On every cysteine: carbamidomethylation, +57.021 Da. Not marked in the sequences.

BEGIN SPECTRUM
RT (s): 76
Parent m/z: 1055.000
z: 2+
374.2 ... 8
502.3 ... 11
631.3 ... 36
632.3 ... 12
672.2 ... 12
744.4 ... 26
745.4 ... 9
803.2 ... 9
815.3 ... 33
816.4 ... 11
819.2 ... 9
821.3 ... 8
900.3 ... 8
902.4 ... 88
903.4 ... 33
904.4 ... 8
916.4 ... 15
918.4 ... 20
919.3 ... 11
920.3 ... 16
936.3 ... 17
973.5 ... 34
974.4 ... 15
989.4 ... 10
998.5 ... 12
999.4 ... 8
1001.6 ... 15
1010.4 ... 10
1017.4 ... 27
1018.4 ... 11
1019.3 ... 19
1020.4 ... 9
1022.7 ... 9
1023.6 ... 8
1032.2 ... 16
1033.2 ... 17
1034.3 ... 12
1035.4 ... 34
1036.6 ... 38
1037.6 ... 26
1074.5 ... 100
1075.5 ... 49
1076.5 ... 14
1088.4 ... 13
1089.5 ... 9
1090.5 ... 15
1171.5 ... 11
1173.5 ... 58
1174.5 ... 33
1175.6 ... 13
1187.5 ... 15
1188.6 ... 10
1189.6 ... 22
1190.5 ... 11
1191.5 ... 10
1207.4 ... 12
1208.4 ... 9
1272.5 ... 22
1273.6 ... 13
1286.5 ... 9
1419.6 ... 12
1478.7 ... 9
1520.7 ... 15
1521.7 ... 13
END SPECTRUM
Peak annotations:
374.2 y3
502.3 y4
631.3 y5
632.3 y5 13C
672.2 b7-H2O
744.4 y6
745.4 y6 13C
815.3 y7
816.4 y7 13C
819.2 b8-H2O
902.4 y8
903.4 y8 13C
918.4 b9-H2O
919.3 b9-H2O 13C
936.3 b9
973.5 y9
974.4 y9 13C
1017.4 b10-H2O
1018.4 b10-H2O 13C
1035.4 b10
1074.5 y10
1075.5 y10 13C
1173.5 y11
1174.5 y11 13C
1207.4 b12
1208.4 b12 13C
1272.5 y12
1273.6 y12 13C
1419.6 y13
1478.7 b15
1520.7 y14
1521.7 y14 13C
Likeliest peptide: ATDDGETM(+15.99)VVTASAIEQNLK
Conf.: 99%
Lower-ranked matches: none in contention
Modified residues: oxidation on M8; Molecular formula: C86H145N23O36S; Intensity explained: 65%; Bonds covered: 12 of 19

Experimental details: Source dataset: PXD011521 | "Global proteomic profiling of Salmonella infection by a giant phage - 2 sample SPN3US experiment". Protease: trypsin. Acquisition was done on LTQ Orbitrap Velos. The fragment scans are low resolution (about ±0.5 m/z).